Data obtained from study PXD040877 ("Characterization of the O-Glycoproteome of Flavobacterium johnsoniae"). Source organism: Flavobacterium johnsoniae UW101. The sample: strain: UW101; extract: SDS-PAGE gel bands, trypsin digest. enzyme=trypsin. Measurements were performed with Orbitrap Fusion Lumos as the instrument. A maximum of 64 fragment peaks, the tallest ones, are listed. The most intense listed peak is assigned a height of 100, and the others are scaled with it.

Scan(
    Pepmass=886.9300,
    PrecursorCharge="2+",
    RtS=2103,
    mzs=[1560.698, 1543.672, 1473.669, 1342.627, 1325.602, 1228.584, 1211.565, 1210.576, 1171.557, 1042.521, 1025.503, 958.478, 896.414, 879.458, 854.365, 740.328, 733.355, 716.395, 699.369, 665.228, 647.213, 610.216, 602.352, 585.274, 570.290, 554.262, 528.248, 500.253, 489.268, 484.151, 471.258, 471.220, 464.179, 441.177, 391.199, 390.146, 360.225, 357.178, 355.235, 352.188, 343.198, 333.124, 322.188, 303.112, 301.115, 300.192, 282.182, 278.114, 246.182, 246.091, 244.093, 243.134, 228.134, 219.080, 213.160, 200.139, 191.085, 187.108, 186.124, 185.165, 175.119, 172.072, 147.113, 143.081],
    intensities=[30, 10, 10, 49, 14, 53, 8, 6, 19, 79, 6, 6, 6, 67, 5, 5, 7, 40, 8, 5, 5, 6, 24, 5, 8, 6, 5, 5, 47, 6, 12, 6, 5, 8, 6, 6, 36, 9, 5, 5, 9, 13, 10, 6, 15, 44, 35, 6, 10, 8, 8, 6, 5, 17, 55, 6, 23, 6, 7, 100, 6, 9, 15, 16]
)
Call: LVSMNGEYYNIENVK - 99%
Formula: C78H121N19O26S
Precursor mass error: +0.2 ppm
Cleavages seen: 13 of 14
Organism: Flavobacterium johnsoniae
Order not shown by the fragments: L1-V2
Identified fragments:
y1: 147.113
int(NG): 172.072
a2: 185.165
int(VS): 187.108
int(SM-CO): 191.085
int(NI-CO): 200.139
b2: 213.160
int(SM): 219.080
int(NI): 228.134
int(IE): 243.134
int(EN): 244.093
int(MN): 246.091
y2: 246.182
int(YN): 278.114
b3-H2O: 282.182
b3: 300.192
int(NGE): 301.115
int(MNG): 303.112
int(SMN): 333.124
y3-NH3: 343.198
int(NIE): 357.178
y3: 360.225
int(SMNG): 390.146
int(YNI): 391.199
int(YYN): 441.177
int(NGEY): 464.179
int(NIEN): 471.220
y4-H2O: 471.258
y4: 489.268
b5-NH3: 528.248
int(YYNI): 554.262
b6-NH3: 585.274
y5: 602.352
y6-NH3: 699.369
y6: 716.395
y7: 879.458
y8-NH3: 1025.503
y8: 1042.521
y9: 1171.557
y10-H2O: 1210.576
y10-NH3: 1211.565
y10: 1228.584
y11-NH3: 1325.602
y11: 1342.627
y12: 1473.669
y13-NH3: 1543.672
y13: 1560.698